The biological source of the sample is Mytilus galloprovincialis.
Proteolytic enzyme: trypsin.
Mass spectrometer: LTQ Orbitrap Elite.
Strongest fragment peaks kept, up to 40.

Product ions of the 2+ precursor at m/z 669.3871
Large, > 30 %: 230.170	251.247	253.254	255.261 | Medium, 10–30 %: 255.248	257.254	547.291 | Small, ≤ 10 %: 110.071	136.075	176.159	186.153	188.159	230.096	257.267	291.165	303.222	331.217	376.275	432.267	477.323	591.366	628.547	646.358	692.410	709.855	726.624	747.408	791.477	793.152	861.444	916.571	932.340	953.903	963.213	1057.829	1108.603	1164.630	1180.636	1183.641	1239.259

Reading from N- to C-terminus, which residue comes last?
Lysine, K.

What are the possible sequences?
(tmt)-TTDVTNTK(tmt)
Match confidence: firm

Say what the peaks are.
whole tag (230.170) | b3 (547.291) | b4 (646.358) | y2 (477.323) | y3 (591.366) | y1 (376.275) | y4 (692.410) | b1 (331.217) | a1 (303.222) | b5 (747.408) | y5 (791.477) | b2 (432.267) | b6 (861.444)